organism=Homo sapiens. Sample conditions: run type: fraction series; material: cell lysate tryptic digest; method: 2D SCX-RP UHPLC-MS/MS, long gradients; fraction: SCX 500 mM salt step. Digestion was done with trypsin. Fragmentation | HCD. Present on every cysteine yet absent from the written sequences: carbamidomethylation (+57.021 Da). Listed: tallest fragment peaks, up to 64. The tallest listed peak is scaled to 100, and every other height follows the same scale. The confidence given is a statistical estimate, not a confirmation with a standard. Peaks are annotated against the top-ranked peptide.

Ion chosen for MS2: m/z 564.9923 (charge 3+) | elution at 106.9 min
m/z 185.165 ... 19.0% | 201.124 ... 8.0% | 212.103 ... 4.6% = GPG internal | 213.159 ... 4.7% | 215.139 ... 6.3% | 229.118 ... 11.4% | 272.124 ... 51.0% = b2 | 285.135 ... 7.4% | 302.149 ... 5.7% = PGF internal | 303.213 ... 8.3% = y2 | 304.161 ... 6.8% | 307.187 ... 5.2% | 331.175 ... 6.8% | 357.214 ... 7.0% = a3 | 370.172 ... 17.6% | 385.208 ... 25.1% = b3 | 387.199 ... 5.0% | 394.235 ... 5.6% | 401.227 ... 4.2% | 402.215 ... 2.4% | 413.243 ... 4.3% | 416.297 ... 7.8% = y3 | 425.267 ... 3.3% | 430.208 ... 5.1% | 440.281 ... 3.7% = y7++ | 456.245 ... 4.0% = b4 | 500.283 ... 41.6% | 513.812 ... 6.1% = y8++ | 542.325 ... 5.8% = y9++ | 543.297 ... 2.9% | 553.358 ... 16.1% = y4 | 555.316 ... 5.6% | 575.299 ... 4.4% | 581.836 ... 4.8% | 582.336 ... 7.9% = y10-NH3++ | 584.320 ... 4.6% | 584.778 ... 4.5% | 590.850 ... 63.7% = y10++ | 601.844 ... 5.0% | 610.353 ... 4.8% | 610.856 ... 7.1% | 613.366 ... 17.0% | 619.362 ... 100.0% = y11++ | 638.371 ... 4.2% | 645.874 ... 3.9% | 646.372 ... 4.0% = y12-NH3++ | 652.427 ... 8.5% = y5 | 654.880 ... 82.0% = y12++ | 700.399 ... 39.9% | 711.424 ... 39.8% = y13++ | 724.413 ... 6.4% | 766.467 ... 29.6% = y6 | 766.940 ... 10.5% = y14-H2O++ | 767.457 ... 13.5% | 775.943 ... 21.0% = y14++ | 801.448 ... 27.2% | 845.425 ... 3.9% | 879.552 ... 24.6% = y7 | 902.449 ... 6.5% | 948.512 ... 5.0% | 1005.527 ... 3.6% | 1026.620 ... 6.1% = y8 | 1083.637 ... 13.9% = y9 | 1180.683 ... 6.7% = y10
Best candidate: (carb)-VEIAGPGFINVHLRK
Est. probability: 0.99
Formula: C77H125N23O20
Monoisotopic mass: 1691.9471 Da
Precursor error: +4.7 ppm
Organism: Homo sapiens
Precursor neutral mass: 1691.955 Da